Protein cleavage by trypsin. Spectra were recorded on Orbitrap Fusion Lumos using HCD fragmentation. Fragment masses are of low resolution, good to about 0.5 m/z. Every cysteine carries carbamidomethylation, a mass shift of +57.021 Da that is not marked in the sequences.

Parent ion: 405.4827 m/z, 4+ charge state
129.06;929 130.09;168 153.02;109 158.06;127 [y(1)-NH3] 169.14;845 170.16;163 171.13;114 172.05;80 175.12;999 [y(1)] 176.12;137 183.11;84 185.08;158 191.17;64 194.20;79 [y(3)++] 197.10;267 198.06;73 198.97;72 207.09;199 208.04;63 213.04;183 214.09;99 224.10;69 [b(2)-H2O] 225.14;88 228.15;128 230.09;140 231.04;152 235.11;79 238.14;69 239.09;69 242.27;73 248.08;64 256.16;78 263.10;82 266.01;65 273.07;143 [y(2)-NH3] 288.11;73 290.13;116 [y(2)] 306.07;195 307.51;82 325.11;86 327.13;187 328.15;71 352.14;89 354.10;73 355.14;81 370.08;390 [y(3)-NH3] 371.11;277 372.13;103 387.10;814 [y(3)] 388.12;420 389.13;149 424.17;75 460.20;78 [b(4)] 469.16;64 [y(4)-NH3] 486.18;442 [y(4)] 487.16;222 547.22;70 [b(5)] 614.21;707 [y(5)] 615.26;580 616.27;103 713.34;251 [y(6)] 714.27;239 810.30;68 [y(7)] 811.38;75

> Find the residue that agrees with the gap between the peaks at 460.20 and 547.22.
The match is serine (S): gap 87.02, residue mass 87.03.

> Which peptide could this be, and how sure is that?
KLFASFDPVKVPDR
How sure: confident, 99%